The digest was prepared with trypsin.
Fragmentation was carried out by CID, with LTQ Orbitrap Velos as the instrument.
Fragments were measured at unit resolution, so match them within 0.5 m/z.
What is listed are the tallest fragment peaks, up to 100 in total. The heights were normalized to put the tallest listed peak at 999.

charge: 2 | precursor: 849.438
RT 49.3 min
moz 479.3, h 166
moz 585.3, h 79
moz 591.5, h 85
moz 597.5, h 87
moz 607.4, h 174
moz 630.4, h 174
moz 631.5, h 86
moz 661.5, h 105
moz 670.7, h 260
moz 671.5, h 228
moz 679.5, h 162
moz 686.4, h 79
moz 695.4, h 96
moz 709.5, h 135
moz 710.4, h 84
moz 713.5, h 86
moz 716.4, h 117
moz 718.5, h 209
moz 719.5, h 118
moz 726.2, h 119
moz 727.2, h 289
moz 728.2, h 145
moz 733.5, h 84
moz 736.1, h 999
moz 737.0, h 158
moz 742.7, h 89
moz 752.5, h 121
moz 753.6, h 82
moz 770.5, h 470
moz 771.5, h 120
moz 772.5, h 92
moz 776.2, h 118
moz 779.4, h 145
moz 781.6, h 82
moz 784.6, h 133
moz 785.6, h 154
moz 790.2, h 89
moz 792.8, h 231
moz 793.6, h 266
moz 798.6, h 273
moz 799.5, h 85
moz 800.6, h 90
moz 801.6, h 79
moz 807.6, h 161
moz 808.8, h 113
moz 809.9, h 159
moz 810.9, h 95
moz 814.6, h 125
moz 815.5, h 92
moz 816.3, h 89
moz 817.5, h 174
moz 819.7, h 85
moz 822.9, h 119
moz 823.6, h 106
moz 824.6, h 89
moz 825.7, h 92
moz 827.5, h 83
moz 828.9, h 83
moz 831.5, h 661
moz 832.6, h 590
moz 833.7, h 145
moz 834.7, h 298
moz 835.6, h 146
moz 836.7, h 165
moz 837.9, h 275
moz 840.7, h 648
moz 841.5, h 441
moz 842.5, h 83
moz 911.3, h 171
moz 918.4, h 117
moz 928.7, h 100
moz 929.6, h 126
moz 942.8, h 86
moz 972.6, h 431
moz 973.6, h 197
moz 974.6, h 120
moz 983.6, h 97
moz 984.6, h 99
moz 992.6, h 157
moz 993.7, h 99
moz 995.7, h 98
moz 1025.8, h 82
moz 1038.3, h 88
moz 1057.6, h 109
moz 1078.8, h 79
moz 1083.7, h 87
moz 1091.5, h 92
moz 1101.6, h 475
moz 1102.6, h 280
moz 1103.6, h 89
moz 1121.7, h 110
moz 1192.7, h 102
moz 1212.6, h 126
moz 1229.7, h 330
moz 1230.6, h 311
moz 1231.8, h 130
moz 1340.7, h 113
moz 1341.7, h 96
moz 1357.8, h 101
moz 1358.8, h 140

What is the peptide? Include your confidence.
LNLQQEMAYQFGKK (prob. 0.99)

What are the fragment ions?
736.1 y_12++
840.7 precursor-H2O++
1101.6 y_9
770.5 y_6
841.5 y_7
972.6 y_8
1229.7 y_10
1230.6 y_10 isotope
1102.6 y_9 isotope
973.6 y_8 isotope
607.4 y_5
479.3 y_4
679.5 y_11++
709.5 b_6-NH3
1212.6 y_10-NH3
771.5 y_6 isotope
1340.7 y_11-NH3
1357.8 y_11
1341.7 y_11-NH3 isotope
1091.5 b_9
597.5 b_5
842.5 y_7 isotope

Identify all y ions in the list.
y4, y5, y6, y7, y8, y9, y10, y11 and y12.

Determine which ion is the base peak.
At m/z 736.1: y_12++, corresponding to the last 12 residues (LQQEMAYQFGKK), charge 2+.